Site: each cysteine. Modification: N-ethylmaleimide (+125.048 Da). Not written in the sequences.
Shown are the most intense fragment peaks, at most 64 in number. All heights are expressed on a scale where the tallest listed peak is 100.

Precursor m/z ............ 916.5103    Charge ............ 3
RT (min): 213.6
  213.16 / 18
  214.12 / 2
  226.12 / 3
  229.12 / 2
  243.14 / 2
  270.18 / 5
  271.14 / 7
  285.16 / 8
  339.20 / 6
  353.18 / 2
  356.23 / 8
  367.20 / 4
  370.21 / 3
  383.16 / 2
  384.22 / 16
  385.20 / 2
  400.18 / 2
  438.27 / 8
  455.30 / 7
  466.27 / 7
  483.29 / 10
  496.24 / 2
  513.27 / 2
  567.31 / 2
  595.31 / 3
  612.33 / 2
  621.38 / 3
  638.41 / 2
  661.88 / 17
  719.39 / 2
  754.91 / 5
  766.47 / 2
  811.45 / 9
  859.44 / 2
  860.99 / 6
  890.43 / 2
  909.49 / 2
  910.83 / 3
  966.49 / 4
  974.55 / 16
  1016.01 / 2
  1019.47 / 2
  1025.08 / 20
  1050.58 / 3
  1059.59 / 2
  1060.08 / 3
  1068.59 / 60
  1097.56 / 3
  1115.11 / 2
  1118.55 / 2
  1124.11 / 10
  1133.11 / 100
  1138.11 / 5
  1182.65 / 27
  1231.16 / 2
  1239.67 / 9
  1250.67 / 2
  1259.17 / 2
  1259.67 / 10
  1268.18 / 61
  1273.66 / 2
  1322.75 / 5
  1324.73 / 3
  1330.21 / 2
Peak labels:
638.41 → y5
766.47 → y6 +Q
1322.75 → y11
661.88 → y11^2+
719.39 → y12^2+ +D
754.91 → y13^2+ +A
811.45 → y14^2+ +L
860.99 → y15^2+ +V
974.55 → y17^2+ +LN
1025.08 → y18^2+ +T
1068.59 → y19^2+ +S
1133.11 → y20^2+ +E
1182.65 → y21^2+ +V
1239.67 → y22^2+ +N
1268.18 → y23^2+ +G
1324.73 → y24^2+ +L
213.16 → b2 +VL
270.18 → b3 +G
384.22 → b4 +N
483.29 → b5 +V
612.33 → b6 +E
621.38 → y5-NH3
909.49 → y16-NH3^2+
1059.59 → y19-H2O^2+
1060.08 → y19-NH3^2+
1124.11 → y20-H2O^2+
1231.16 → y22-NH3^2+
1259.17 → y23-H2O^2+
1259.67 → y23-NH3^2+
367.20 → b4-NH3
466.27 → b5-NH3
595.31 → b6-NH3
356.23 → a4
455.30 → a5
910.83 → precursor-NH3^3+
214.12 → NV internal
226.12 → QP internal
229.12 → VE internal
271.14 → GNV internal
285.16 → LGN internal
400.18 → GNVE internal
Ranked matches: {"VLGNVESTLNVLADSVLQEQPPLRR": "99%"}
PTMs: none | Theoretical neutral mass: 2746.4977 Da | Mass error: +4.1 ppm | Protein: Dynein heavy chain, cytoplasmic (Dhc64C, P37276) | Protein positions: 1770-1794 | Organism: Drosophila melanogaster | Measured neutral mass: 2746.509 Da | Order taken from the database: L9-N10, S15-E19, P21-R25

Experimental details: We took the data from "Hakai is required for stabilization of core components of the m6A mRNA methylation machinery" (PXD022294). Sample source (organism): Drosophila melanogaster. Experimental condition: strain: S2R+; material: cells; genotype: control knockdown (lacZ dsRNA). Protease: trypsin. MS instrument: Q Exactive Plus | fragmentation: HCD.